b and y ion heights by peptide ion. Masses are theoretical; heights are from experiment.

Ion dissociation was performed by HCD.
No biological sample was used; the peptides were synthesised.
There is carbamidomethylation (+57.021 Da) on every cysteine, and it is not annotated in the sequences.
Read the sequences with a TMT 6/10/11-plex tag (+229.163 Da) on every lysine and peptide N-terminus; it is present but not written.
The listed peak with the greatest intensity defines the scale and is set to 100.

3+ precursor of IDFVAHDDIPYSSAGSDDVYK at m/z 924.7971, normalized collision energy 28
376.276(8) = y1+,456.761(4) = b6++,458.281(4) = b2+,514.274(10) = b7++,539.339(13) = y2+
571.788(100) = b8++,605.350(5) = b3+,628.330(47) = b9++,638.407(8) = y3+,676.856(8) = b10++
704.418(7) = b4+,753.434(9) = y4+,758.388(8) = b11++,759.370(32) = y12++,775.455(13) = b5+
801.904(6) = b12++,868.461(6) = y5+,880.938(3) = b14++,909.449(3) = b15++,912.514(3) = b6+
952.965(2) = b16++,955.493(7) = y6+,1010.479(3) = b17++,1012.515(25) = y7+,1067.992(3) = b18++
1083.552(9) = y8+,1117.526(3) = b19++,1142.568(17) = b8+,1170.584(9) = y9+,1255.652(28) = b9+
1257.616(15) = y10+,1420.679(3) = y11+,1517.732(28) = y12+

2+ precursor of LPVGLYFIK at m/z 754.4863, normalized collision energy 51
343.254(100) = b1+,376.276(66) = y1+,440.307(16) = b2+,489.360(29) = y2+,539.375(10) = b3+
596.397(28) = b4+,636.428(16) = y3+,709.481(9) = b5+,799.492(6) = y4+,872.544(2) = b6+
969.597(1) = y6+

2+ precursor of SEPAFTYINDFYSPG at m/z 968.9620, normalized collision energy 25
173.092(100) = y2+,260.124(45) = y3+,423.187(1) = y4+,446.245(11) = b2+,614.335(9) = b4+
685.283(6) = y6+,761.403(20) = b5+,862.451(26) = b6+,1025.514(30) = b7+,1138.598(25) = b8+
1252.641(7) = b9+,1367.668(18) = b10+,1514.736(15) = b11+,1677.800(14) = b12+,1764.832(15) = b13+

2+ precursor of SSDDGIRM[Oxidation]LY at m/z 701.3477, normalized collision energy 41
182.081(11) = y1+,295.165(5) = y2+,317.202(14) = b1+,404.234(7) = b2+,480.751(25) = b7++
519.261(49) = b3+,634.288(100) = b4+,691.310(97) = b5+,768.407(3) = y6+,804.394(33) = b6+

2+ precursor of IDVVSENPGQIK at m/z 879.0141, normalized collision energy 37
343.254(19) = b1+,376.276(49) = y1+,458.281(100) = b2+,489.360(23) = y2+,557.350(42) = b3+
617.418(5) = y3+,656.418(29) = b4+,674.440(6) = y4+,743.450(13) = b5+,771.493(51) = y5+
872.493(15) = b6+,885.536(10) = y6+,986.536(22) = b7+,1014.578(3) = y7+,1083.588(1) = b8+
1101.610(9) = y8+,1140.610(2) = b9+,1200.679(4) = y9+,1268.668(3) = b10+,1299.747(2) = y10+
1381.752(2) = b11+,1414.774(2) = y11+

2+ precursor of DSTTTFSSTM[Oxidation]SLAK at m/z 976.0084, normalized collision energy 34
345.197(65) = b1+,376.276(100) = y1+,432.229(28) = b2+,447.313(69) = y2+,533.277(36) = b3+
560.397(29) = y3+,634.325(40) = b4+,647.429(38) = y4+,735.372(52) = b5+,794.464(7) = y5+
882.441(39) = b6+,895.512(4) = y6+,969.473(30) = b7+,982.544(10) = y7+,1056.505(13) = b8+
1069.576(12) = y8+,1157.552(10) = b9+,1216.645(7) = y9+,1317.692(5) = y10+

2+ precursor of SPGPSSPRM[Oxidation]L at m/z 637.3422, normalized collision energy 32
279.137(4) = y2+,317.202(100) = b1+,402.208(2) = y7++,471.276(7) = b3+,479.245(11) = y9++
498.277(25) = b8++,532.291(3) = y4+,571.795(10) = b9++,619.323(3) = y5+,655.361(5) = b5+
742.393(18) = b6+,803.408(2) = y7+,860.429(2) = y8+,957.482(29) = y9+

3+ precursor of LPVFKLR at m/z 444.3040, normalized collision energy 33
175.119(48) = y1+,288.203(2) = y2+,323.234(1) = y3++,343.254(55) = b1+,396.768(4) = y4++
440.307(2) = b2+,446.303(2) = y5++,494.829(100) = y6++,522.354(58) = b5++,539.375(15) = b3+
578.897(35) = b6++,686.444(2) = b4+,792.529(1) = y4+,988.651(3) = y6+

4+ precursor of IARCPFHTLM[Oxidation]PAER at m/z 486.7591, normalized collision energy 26
175.119(30) = y1+,236.629(15) = y4++,285.700(7) = b3++,304.162(5) = y2+,310.147(3) = y5++
343.254(4) = b1+,365.715(9) = b4++,371.206(19) = b7+++,375.199(13) = y3+,404.888(23) = b8+++
414.242(3) = b5++,414.291(2) = b2+,442.583(4) = b9+++,472.251(100) = y4+,487.776(67) = b6++
491.595(6) = b10+++

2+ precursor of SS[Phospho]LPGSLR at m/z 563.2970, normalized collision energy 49
175.119(100) = y1+,265.158(1) = y5++,288.203(12) = y2+,317.202(29) = b1+,375.235(6) = y3+
432.257(6) = y4+,484.201(4) = b2+,529.309(38) = y5+,642.393(9) = y6+

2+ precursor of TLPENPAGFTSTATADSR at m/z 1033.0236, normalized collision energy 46
175.119(22) = y1+,262.151(100) = y2+,331.218(100) = b1+,377.178(5) = y3+,444.302(36) = b2+
448.215(3) = y4+,549.263(3) = y5+,620.300(4) = y6+,670.397(8) = b4+,721.348(2) = y7+
784.440(12) = b5+,808.380(3) = y8+,881.493(1) = b6+,909.427(2) = y9+,952.530(1) = b7+
1113.517(2) = y11+,1184.554(2) = y12+,1281.607(2) = y13+

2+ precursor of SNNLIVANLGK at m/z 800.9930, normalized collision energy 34
317.202(25) = b1+,376.276(34) = y1+,431.245(19) = b2+,433.297(69) = y2+,545.288(49) = b3+
546.381(28) = y3+,658.372(88) = b4+,660.424(44) = y4+,731.461(82) = y5+,771.456(100) = b5+
830.530(85) = y6+,870.525(57) = b6+,941.562(25) = b7+,943.614(37) = y7+,1055.605(20) = b8+
1056.698(11) = y8+,1168.689(13) = b9+,1170.741(7) = y9+,1225.710(6) = b10+,1284.784(6) = y10+

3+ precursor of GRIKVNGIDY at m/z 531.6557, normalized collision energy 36
182.081(68) = y1+,222.150(11) = b2++,297.108(58) = y2+,443.293(5) = b2+,457.321(11) = b4++
506.855(16) = b5++,556.377(42) = b3+,563.877(21) = b6++,592.387(100) = b7++,648.929(32) = b8++
706.443(79) = b9++,1183.768(5) = b7+